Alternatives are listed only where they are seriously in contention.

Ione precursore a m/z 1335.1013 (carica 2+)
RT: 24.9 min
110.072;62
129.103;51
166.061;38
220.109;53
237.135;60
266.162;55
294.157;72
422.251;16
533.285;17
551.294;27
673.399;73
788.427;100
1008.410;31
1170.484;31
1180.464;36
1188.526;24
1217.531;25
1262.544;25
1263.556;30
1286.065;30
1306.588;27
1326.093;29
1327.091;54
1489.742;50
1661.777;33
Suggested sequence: VH(cam)KEC(cam)C(cam)HGDLLEC(cam)ADDRADLAK (20%); or (cam)-VHKEC(cam)C(cam)HGDLLEC(cam)ADDRADLAK (15%); or another sequence or form (65%)
The fragments leave the site open.
Measured neutral mass: 2668.188 Da
Explained peaks, assuming the first: 673.399 (y6+), 788.427 (y7+), 1263.556 (y11+), 1489.742 (y13+), 1661.777 (y15+), 1188.526 (y20++), 294.157 (b2+), 422.251 (b3+), 551.294 (b4+), 1008.410 (b7+), 1180.464 (b9+), 129.103 (y1-H2O+), 533.285 (b4-H2O+), 1217.531 (b20-H2O++), 266.162 (a2+), 1326.093 (p-H2O++), 110.072 (imm H)

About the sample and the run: Sample from Equus caballus. Experimental condition: material: synovial fluid; extract: native (no depletion). Digestion of the proteins employed trypsin. Source instrument: Q Exactive.